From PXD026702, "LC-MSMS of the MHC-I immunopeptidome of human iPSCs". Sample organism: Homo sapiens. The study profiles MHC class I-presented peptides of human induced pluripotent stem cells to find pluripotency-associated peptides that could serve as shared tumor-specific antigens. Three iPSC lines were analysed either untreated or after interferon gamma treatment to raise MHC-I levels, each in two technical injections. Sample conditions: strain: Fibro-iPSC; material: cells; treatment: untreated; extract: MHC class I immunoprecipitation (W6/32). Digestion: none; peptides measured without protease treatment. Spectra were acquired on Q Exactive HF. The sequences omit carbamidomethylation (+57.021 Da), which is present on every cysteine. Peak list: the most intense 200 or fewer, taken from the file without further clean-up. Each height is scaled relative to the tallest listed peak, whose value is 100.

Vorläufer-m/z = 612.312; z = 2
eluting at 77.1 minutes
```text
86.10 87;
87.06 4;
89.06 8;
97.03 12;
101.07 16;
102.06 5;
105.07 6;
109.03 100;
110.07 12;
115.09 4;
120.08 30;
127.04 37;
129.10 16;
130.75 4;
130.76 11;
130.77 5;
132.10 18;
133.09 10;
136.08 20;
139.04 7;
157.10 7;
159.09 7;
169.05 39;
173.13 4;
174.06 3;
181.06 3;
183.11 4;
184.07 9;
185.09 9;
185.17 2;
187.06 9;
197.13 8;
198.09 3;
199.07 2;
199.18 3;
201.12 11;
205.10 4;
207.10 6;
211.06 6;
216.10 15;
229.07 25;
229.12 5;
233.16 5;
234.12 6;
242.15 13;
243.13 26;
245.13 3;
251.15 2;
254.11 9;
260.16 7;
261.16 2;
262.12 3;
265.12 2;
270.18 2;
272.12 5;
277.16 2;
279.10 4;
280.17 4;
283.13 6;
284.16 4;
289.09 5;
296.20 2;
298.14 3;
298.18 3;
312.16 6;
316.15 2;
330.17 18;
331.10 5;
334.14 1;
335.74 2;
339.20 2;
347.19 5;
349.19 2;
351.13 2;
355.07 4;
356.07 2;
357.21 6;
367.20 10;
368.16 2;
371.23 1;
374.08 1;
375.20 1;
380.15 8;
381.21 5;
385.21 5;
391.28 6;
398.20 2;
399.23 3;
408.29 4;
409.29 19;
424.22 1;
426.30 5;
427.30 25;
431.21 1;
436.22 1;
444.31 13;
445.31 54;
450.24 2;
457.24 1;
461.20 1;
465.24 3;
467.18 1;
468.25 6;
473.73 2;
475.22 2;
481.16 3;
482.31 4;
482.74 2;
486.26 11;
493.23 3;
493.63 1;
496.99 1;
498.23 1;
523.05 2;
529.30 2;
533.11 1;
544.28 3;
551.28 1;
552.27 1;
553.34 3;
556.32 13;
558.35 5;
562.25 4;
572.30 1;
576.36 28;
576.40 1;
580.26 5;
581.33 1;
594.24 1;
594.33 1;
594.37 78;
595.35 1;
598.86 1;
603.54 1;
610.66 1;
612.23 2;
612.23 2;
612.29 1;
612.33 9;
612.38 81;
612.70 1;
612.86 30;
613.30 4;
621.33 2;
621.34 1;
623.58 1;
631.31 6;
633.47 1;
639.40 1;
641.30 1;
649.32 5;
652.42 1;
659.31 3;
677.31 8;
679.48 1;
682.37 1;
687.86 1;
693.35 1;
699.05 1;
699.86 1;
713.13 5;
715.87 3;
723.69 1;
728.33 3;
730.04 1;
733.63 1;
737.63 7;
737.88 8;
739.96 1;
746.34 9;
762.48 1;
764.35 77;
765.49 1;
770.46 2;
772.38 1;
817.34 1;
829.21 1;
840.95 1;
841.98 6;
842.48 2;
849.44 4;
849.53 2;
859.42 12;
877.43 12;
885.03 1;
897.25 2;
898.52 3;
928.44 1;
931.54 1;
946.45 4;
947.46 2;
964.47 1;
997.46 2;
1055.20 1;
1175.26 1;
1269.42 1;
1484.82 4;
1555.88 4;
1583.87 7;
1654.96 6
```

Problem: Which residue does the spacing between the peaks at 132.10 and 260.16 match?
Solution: A residue mass of 128.06, that of glutamine (Q), matches the observed gap of 128.06.

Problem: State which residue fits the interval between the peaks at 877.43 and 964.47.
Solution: Delta = 87.04; match: serine (S) (residue mass 87.03).

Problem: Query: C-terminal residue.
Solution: Leucine or isoleucine, symbol L/I.

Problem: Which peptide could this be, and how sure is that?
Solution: SPSITYDISQL (secure, 99%)

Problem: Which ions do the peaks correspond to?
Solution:
| m/z | ion |
|---|---|
| 132.10 | y1 |
| 260.16 | y2 |
| 347.19 | y3 |
| 185.09 | b2 |
| 272.12 | b3 |
| 385.21 | b4 |
| 486.26 | b5 |
| 649.32 | b6 |
| 764.35 | b7 |
| 877.43 | b8 |
| 964.47 | b9 |
| 242.15 | y2-18 |
| 243.13 | y2-17 |
| 330.17 | y3-17 |
| 254.11 | b3-18 |
| 367.20 | b4-18 |
| 468.25 | b5-18 |
| 631.31 | b6-18 |
| 746.34 | b7-18 |
| 859.42 | b8-18 |
| 946.45 | b9-18 |
| 157.10 | a2 |
| 357.21 | a4 |
| 621.33 | a6 |
| 849.44 | a8 |
| 280.17 | internal-PSI-18 |
| 298.14 | internal-DIS-18 |
| 298.18 | internal-PSI |
| 316.15 | internal-DIS |
| 380.15 | internal-TYD |
| 399.23 | internal-PSIT |
| 465.24 | internal-SITY |
| 493.23 | internal-ITYD |
| 677.31 | internal-PSITYD |
| 86.10 | immonium L/I |
| 101.07 | immonium Q |
| 136.08 | immonium Y |

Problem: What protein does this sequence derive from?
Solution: Enhancer of rudimentary homolog (ERH, P84090), residues 47 to 57.

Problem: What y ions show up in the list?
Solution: y1, y2 and y3.

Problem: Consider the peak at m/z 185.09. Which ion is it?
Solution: What appears at m/z 185.09 is b2, namely the first 2 residues (SP), charge 1+.